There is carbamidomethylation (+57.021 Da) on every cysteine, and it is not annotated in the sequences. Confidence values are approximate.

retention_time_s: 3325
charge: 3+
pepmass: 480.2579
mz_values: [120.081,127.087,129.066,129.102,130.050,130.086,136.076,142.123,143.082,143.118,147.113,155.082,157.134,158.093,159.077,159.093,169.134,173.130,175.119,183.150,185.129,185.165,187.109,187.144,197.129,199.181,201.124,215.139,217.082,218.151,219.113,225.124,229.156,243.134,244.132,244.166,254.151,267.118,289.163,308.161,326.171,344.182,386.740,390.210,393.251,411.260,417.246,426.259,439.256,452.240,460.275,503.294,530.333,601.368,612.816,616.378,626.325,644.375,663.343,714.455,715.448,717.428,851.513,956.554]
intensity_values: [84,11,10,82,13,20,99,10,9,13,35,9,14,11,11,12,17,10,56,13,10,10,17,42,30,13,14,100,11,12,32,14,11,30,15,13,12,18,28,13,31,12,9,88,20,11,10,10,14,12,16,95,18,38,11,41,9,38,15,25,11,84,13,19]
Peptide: LTDEEHIAILER (confident, 98%)
Modified residues: none; Monoisotopic mass: 1437.7464 Da; Error: +3.8 ppm; Matched intensity: 23%; Backbone bonds with an ion: 8 of 11; Neutral mass: 1437.752 Da; Order not shown by the fragments: D3-E5, L10-E11
Peak identities: 158.093 is y1-NH3, 175.119 is y1, 187.144 is a2, 197.129 is b2-H2O, 215.139 is b2, 417.246 is y3, 426.259 is y7²⁺, 530.333 is y4, 601.368 is y5, 612.816 is y10²⁺, 663.343 is y11²⁺, 714.455 is y6, 851.513 is y7

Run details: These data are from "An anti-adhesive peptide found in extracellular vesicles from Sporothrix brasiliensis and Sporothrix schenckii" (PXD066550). The biological material was derived from Sporothrix sp. Digested with trypsin. Setup: Orbitrap Exploris 480, HCD.